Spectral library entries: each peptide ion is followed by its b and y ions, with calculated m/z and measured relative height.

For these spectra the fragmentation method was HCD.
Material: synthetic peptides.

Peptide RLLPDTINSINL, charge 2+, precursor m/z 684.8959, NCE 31
-----
> (132.102 29) "y1"
> (246.145 84) "y2"
> (348.706 17) "b6²⁺"
> (383.277 77) "b3"
> (505.785 17) "b9²⁺"
> (595.356 45) "b5"
> (696.404 57) "b6"
> (809.488 96) "b7"
> (923.531 57) "b8"
> (1010.563 100) "b9"
> (1123.647 75) "b10"
-----

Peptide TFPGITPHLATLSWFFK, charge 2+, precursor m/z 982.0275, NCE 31
-----
> (147.113 18) "y1"
> (249.123 18) "b2"
> (294.181 38) "y2"
> (346.176 1) "b3"
> (403.198 7) "b4"
> (441.250 23) "y3"
> (516.282 5) "b5"
> (617.329 4) "b6"
> (625.340 22) "y10²⁺"
> (625.351 22) "b12²⁺"
> (627.329 10) "y4"
> (673.866 23) "y11²⁺"
> (714.361 16) "y5"
> (724.390 9) "y12²⁺"
> (809.443 5) "y14²⁺"
> (827.445 9) "y6"
> (835.440 1) "b15²⁺"
> (851.441 2) "b8"
> (857.969 100) "y15²⁺"
> (928.493 14) "y7"
> (931.504 5) "y16²⁺"
> (964.525 3) "b9"
> (999.530 30) "y8"
> (1035.562 5) "b10"
> (1112.614 22) "y9"
> (1136.610 2) "b11"
> (1249.673 15) "y10"
> (1249.694 15) "b12"
> (1336.726 3) "b13"
> (1346.726 75) "y11"
> (1447.773 16) "y12"
> (1522.805 1) "b14"
> (1560.857 2) "y13"
> (1617.879 6) "y14"
> (1669.874 1) "b15"
> (1714.932 12) "y15"
-----

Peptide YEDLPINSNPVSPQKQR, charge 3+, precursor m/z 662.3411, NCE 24
-----
> (175.119 1) "y1"
> (293.113 14) "b2"
> (303.178 1) "y2"
> (328.696 1) "y5²⁺"
> (372.212 1) "y6²⁺"
> (408.140 29) "b3"
> (470.272 2) "y8²⁺"
> (521.224 7) "b4"
> (527.294 1) "y9²⁺"
> (570.810 2) "y10²⁺"
> (618.277 1) "b5"
> (627.831 4) "y11²⁺"
> (684.373 3) "y12²⁺"
> (731.361 1) "b6"
> (732.900 100) "y13²⁺"
> (743.416 3) "y6"
> (789.442 9) "y14²⁺"
> (842.484 1) "y7"
> (845.404 1) "b7"
> (846.955 38) "y15²⁺"
> (911.476 6) "y16²⁺"
> (932.436 1) "b8"
> (939.537 4) "y8"
> (1046.479 1) "b9"
> (1053.580 1) "y9"
> (1140.612 1) "y10"
> (1254.655 1) "y11"
-----

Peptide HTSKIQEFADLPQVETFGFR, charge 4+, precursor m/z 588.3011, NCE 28
-----
> (175.119 4) "y1"
> (239.114 4) "b2"
> (263.642 2) "y4²⁺"
> (314.166 1) "y5²⁺"
> (322.187 2) "y2"
> (378.687 1) "y6²⁺"
> (379.209 18) "y3"
> (412.717 1) "b7²⁺"
> (424.219 1) "b11³⁺"
> (428.222 3) "y7²⁺"
> (456.570 4) "b12³⁺"
> (486.251 2) "b8²⁺"
> (499.256 5) "b13³⁺"
> (521.769 5) "b9²⁺"
> (526.277 21) "y4"
> (532.279 19) "b14³⁺"
> (540.777 18) "y9²⁺"
> (567.325 2) "b5"
> (575.293 3) "b15³⁺"
> (579.283 54) "b10²⁺"
> (608.976 2) "b16³⁺"
> (627.325 59) "y5"
> (635.825 100) "b11²⁺"
> (684.351 6) "b12²⁺"
> (695.383 2) "b6"
> (726.029 3) "b19³⁺"
> (748.381 36) "b13²⁺"
> (756.367 50) "y6"
> (797.915 4) "b14²⁺"
> (824.426 2) "b7"
> (855.436 32) "y7"
> (971.495 1) "b8"
> (983.495 5) "y8"
> (1080.547 1) "y9"
> (1157.559 2) "b10"
> (1270.643 4) "b11"
-----

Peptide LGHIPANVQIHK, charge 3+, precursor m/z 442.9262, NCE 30
-----
> (147.113 57) "y1"
> (171.113 10) "b2"
> (259.658 8) "b5²⁺"
> (263.161 4) "y4²⁺"
> (284.172 39) "y2"
> (295.176 12) "b6²⁺"
> (308.172 100) "b3"
> (312.695 16) "y5²⁺"
> (352.198 24) "b7²⁺"
> (369.716 7) "y6²⁺"
> (397.256 29) "y3"
> (401.732 7) "b8²⁺"
> (405.235 50) "y7²⁺"
> (421.256 63) "b4"
> (453.761 62) "y8²⁺"
> (510.303 16) "y9²⁺"
> (525.314 52) "y4"
> (589.346 30) "b6"
> (624.383 33) "y5"
> (703.389 44) "b7"
> (738.426 17) "y6"
> (802.457 8) "b8"
> (809.463 7) "y7"
> (906.516 16) "y8"
-----

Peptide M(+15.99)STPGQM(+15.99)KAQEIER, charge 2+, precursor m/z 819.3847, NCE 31
-----
> (175.119 6) "y1"
> (235.075 37) "b2"
> (336.122 6) "b3"
> (417.246 6) "y3"
> (651.827 100) "y11²⁺"
> (674.347 6) "y5"
> (702.351 22) "y12²⁺"
> (745.384 17) "y6"
> (873.479 7) "y7"
> (1020.514 8) "y8"
> (1302.647 30) "y11"
-----

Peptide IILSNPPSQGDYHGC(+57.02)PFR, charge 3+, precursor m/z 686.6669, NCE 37
-----
> (175.119 10) "y1"
> (227.175 57) "b2"
> (322.187 1) "y2"
> (340.259 6) "b3"
> (387.179 6) "y6²⁺"
> (419.240 17) "y3"
> (427.292 2) "b4"
> (468.711 7) "y7²⁺"
> (526.224 1) "y8²⁺"
> (554.735 4) "y9²⁺"
> (579.271 7) "y4"
> (618.764 3) "y10²⁺"
> (636.292 34) "y5"
> (662.280 14) "y11²⁺"
> (710.807 43) "y12²⁺"
> (759.333 100) "y13²⁺"
> (773.351 18) "y6"
> (936.414 27) "y7"
> (1051.441 4) "y8"
> (1108.463 22) "y9"
> (1236.521 6) "y10"
> (1323.553 13) "y11"
> (1420.606 23) "y12"
> (1517.659 4) "y13"
-----